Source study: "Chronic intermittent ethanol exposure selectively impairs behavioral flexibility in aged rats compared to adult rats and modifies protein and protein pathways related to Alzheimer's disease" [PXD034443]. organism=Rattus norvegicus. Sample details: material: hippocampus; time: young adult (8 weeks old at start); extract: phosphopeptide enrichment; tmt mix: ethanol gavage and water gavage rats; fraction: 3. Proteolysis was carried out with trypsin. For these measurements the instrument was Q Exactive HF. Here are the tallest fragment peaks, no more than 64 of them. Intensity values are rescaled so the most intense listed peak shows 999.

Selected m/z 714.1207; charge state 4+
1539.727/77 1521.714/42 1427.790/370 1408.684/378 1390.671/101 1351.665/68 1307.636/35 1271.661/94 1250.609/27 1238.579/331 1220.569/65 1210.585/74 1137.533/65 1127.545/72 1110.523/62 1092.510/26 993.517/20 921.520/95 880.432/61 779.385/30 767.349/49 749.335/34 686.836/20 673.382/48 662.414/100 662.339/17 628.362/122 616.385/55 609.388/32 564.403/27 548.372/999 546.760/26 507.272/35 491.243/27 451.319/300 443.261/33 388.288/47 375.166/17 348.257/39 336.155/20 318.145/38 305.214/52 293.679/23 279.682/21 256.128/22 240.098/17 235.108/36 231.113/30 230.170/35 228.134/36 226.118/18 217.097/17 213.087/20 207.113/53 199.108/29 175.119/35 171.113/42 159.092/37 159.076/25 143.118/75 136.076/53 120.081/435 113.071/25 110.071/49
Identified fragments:
451.319,y1
548.372,y2
662.414,y3
199.108,b2
256.128,b3
767.349,b7
880.432,b8
491.243,b9(2+)
1110.523,b10
1238.579,b11
1351.665,b12
1408.684,b13
1539.727,b14
749.335,b7-H2O
1092.510,b10-H2O
546.760,b10-H2O(2+)
1220.569,b11-H2O
1390.671,b13-H2O
1521.714,b14-H2O
171.113,a2
228.134,a3
1210.585,a11
159.076,GT internal
207.113,FS-CO internal
217.097,FS-H2O internal
235.108,FS internal
318.145,SFT-H2O internal
336.155,SFT internal
375.166,TWS internal
110.071,Imm-H
120.081,Imm-F
159.092,Imm-W
305.214,tag ion
Proposed peptide: TPGTWSHITEQIGMFSFTGLNPK[TMTpro] (confidence 99%)
Mods: a TMTpro tag on K23
Molecular formula: C124[13C]7H198N30[15N]2O37S
Precursor mass error: +1.6 ppm
Cleavages seen: 13 of 22
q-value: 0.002
Protein match: Aspartate aminotransferase, cytoplasmic (Got1, P13221)
Location: 347-369
Taxon: Rattus norvegicus
Measured neutral mass: 2852.454 Da
Residues whose order the peaks leave open: T1-P2, T4-H7, F15-L20